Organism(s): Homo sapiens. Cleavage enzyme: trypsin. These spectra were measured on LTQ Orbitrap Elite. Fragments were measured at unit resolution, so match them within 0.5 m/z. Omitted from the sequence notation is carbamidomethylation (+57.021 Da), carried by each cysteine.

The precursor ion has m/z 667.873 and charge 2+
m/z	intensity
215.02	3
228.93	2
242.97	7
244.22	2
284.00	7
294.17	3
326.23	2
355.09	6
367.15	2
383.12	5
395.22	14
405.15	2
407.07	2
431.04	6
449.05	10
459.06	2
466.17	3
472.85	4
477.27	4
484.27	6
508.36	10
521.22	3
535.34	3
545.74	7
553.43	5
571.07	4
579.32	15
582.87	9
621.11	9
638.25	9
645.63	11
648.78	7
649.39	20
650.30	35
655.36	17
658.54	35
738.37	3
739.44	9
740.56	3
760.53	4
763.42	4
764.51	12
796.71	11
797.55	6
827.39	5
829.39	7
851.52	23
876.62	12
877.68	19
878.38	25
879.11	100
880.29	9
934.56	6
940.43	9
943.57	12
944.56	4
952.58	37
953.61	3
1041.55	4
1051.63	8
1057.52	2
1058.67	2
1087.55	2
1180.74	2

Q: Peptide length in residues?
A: The peptide has 13 residues.

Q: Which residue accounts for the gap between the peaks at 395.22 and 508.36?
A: gap=113.14; residue=leucine or isoleucine (L/I); residue mass=113.08

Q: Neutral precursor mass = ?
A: With 1.00728 as the proton mass, (m/z − 1.00728) × 2 = 1333.731 Da.

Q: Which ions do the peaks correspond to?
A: {"y(2)": 294.17, "y(3)": 395.22, "y(4)": 508.36, "y(5)": 579.32, "y(6)": 650.30, "y(7)": 764.51, "y(8)": 851.52, "y(9)": 952.58, "y(10)": 1051.63, "y(11)": 1180.74, "b(3)": 284.00, "b(4)": 383.12, "b(5)": 484.27, "b(9)": 827.39, "b(10)": 940.43, "b(11)": 1041.55, "y(9)-H2O": 934.56, "b(5)-H2O": 466.17, "b(8)-H2O": 738.37, "p-H2O^2+": 658.54, "y(9) 13C": 953.61}

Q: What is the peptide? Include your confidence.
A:
1. GPEVTSNAALTLR(+6) (confidence 99%)

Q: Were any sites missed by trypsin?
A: Zero missed sites.

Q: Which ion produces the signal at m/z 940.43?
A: The peak at m/z 940.43 is b(10): the first 10 residues (GPEVTSNAAL), charge 1+.

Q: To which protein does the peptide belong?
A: A disintegrin and metalloproteinase with thrombospondin motifs 1 (ADAMTS1, Q9UHI8), residues 318 to 330.

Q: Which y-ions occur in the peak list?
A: y2, y3, y4, y5, y6, y7, y8, y9, y10 and y11.